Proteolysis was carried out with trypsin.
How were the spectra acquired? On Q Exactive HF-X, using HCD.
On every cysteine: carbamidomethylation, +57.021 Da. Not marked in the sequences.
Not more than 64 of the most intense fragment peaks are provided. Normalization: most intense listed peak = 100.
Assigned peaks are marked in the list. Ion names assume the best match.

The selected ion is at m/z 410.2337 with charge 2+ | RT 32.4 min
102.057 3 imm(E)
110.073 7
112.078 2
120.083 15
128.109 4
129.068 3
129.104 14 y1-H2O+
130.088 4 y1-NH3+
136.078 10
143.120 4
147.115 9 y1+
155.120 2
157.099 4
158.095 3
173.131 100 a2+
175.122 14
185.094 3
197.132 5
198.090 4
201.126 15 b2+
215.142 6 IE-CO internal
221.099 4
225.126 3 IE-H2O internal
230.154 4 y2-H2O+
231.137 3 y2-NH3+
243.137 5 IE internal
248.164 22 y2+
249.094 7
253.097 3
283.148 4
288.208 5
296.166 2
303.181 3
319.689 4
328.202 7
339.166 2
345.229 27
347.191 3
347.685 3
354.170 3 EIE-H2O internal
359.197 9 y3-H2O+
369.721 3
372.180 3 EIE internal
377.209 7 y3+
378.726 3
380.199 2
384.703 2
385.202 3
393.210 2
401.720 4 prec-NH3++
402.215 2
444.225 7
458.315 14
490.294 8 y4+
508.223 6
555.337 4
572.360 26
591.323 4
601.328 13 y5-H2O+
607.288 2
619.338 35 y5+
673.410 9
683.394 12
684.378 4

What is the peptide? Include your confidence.
SIEIETK
Assignment confidence: good, 95%
Looks chimeric with: M(+15.99)TNLGIR, 2+, precursor 410.73. Ions: 175.122 is y1+; 249.094 is b2+; 288.208 is y2+; 345.229 is y3+; 458.315 is y4+; 572.360 is y5+; 673.410 is y6+